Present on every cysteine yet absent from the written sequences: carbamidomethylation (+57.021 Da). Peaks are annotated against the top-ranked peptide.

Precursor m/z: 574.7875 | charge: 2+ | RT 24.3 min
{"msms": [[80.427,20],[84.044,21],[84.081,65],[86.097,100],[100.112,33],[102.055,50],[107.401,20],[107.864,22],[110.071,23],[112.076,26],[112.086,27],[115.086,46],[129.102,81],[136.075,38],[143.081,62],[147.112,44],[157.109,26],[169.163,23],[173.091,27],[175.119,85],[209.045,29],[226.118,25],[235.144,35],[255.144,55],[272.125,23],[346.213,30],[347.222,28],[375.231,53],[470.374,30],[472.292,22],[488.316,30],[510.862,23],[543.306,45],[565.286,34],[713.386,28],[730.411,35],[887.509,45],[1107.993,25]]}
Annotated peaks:
* 175.119 = y1 +R
* 375.231 = y3 +SL
* 488.316 = y4 +L
* 730.411 = y6 +QN
* 143.081 = b2 +AA
* 272.125 = b3 +E
* 157.109 = y1-H2O
* 713.386 = y6-NH3
* 115.086 = a2
* 84.044 = imm E-H2O
* 86.097 = imm L/I
* 102.055 = imm E
* 112.086 = imm R-NH3
Rank 1: AAEM[Oxidation]QNLSLR (0.99)
Modified residues: oxidation on M4
Formula: C46H81N15O17S
Calculated mass: 1147.5656 Da
Precursor error: -4.4 ppm
Share of listed intensity explained: 41%
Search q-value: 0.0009
Organism: Nitrospira moscoviensis
Measured neutral mass: 1147.560 Da
Residues whose order the peaks leave open: Q5-N6, S8-L9

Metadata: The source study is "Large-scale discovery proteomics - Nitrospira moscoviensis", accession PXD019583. The sample originates from Nitrospira moscoviensis. Conditions of this sample: run type: fraction series; strain: M-1; genome: NZ_CP011801.1; material: cells; medium: NOB mineral salts medium with nitrite; setting: membrane bioreactor, steady state; extract: soluble protein fraction, high pH reversed-phase fractionated; fraction: high pH fraction 3. For digestion, trypsin was used. Acquisition instrument: Q Exactive.